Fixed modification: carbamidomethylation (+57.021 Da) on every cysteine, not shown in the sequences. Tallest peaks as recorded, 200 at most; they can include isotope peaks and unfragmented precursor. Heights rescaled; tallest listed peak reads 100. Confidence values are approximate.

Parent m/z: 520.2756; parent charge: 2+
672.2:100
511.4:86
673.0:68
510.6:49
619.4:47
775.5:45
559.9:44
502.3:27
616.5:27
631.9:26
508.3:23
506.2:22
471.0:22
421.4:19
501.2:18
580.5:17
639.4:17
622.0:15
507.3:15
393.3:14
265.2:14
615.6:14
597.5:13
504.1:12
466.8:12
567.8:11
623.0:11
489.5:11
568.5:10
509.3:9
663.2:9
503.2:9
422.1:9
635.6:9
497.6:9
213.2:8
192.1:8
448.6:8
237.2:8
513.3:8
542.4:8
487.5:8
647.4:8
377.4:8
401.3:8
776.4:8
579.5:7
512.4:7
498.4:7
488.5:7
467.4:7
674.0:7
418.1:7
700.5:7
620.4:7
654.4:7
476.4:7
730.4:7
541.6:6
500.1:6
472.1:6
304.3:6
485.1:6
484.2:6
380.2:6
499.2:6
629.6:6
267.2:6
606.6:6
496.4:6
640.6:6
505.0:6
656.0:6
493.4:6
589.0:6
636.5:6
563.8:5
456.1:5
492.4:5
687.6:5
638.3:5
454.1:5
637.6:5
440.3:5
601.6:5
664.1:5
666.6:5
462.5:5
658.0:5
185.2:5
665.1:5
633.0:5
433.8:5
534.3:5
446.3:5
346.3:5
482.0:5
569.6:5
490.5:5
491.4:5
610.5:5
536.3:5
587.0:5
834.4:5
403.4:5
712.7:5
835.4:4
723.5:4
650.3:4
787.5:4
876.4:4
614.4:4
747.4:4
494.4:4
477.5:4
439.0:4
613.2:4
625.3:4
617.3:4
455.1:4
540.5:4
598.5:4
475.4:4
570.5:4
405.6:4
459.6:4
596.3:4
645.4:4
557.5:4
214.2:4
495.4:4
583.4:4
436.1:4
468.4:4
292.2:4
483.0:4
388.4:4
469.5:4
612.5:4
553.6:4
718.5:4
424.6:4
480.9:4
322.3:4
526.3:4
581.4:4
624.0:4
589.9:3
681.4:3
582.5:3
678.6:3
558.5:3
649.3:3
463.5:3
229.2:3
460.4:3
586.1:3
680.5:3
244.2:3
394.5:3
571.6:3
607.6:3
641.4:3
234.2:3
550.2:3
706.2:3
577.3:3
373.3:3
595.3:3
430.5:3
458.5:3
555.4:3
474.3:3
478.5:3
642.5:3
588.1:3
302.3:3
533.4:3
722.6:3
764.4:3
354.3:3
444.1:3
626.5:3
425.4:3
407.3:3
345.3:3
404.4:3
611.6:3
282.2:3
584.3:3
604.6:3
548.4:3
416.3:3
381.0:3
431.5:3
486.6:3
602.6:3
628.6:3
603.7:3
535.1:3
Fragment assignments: 511.4 precursor-H2O^2, 619.4 y5, 775.5 y7, 506.2 y4, 421.4 b4, 265.2 b2, 663.2 b6, 237.2 a2, 776.4 y7 isotope, 620.4 y5 isotope, 664.1 b6 isotope, 534.3 b5, 764.4 b7
Top hit: YTGVLETTR [fairly confident]
Modifications: none
Share of listed intensity explained: 17%
Bonds covered: 5 of 8
Protein match: non-specific serine/threonine protein kinase (CGI_10007692, K1P7T4)
Location: 640-648
Measured neutral mass: 1038.537 Da

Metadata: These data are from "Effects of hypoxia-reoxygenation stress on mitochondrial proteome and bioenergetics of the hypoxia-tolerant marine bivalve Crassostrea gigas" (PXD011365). Sample from Magallana gigas. Recorded for this sample: material: gill mitochondria; extract: phosphoprotein-enriched mitochondrial proteins. Protein cleavage by trypsin. MS2 resolution: low (0.5 m/z tolerance).